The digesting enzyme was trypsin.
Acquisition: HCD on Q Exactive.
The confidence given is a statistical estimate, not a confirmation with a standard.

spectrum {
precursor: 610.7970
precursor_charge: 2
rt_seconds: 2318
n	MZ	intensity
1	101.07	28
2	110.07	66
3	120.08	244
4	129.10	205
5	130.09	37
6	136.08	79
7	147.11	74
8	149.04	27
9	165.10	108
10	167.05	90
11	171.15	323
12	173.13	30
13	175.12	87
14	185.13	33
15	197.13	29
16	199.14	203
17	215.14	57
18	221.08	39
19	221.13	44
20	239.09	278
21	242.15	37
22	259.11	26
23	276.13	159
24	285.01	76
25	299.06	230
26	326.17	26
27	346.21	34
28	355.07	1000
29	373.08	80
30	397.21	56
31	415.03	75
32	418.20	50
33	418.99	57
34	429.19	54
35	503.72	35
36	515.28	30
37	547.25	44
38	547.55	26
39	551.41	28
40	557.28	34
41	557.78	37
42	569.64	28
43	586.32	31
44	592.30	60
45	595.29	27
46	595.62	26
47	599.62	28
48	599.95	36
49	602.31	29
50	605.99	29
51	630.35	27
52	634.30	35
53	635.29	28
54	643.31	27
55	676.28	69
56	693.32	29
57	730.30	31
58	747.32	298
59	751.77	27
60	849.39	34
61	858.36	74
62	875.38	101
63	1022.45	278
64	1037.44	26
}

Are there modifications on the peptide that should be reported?
No modifications to list.

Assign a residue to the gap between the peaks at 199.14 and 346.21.
The difference is 147.07, which corresponds to phenylalanine (F), residue mass 147.07.

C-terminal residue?
Residue: asparagine (N).

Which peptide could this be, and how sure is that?
VVFQAEEERN
Probability correct: 99%
Other contenders: none close

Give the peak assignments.
imm. Q = 101.07 | imm. F = 120.08 | a2 = 171.15 | b2 = 199.14 | b3 = 346.21 | y3 = 418.20 | y7-H2O++ = 429.19 | y4 = 547.25 | y5 = 676.28 | y6-NH3 = 730.30 | y6 = 747.32 | y7-NH3 = 858.36 | y7 = 875.38 | y8 = 1022.45

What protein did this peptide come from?
Unconventional myosin-Va (MYO5A, Q9Y4I1), residues 249 to 258.